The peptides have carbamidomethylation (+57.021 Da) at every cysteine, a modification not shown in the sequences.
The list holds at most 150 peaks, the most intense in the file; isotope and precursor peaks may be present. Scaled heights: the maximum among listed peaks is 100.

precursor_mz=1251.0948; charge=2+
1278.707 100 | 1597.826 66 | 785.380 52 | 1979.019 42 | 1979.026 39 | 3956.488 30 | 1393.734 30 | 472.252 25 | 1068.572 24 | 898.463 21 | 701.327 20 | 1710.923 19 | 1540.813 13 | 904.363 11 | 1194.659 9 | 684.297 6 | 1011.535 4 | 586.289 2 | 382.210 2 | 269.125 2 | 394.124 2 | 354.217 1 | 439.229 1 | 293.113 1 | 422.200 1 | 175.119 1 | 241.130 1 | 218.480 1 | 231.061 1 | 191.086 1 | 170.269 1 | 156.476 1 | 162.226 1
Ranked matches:
1. DDYEPGNLGFDPLGLLPTDPAER	99%
Chemical formula: C111H165N27O39
Precursor mass error: -0.3 ppm
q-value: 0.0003
From protein: Chlorophyll a-b binding protein, chloroplastic (LOC112292747, A9SNV6)
Position in protein: 180-202
Species: Physcomitrium patens
Precursor neutral mass: 2500.175 Da
Explained peaks:
* 175.12 = y1
* 231.06 = b2
* 269.13 = int. PGN
* 293.11 = int. YE
* 382.21 = int. PGNL
* 394.12 = b3
* 439.23 = int. PGNLG
* 472.25 = y4
* 785.38 = y7
* 898.46 = y8
* 904.36 = b8
* 1068.57 = y10
* 1278.71 = y12
* 1393.73 = y13
* 1540.81 = y14
* 1597.83 = y15
* 1710.92 = y16
* 1979.03 = y19

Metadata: Organism: Physcomitrium patens. Enzymatic digestion was performed using trypsin. MS instrument: LTQ Orbitrap Velos.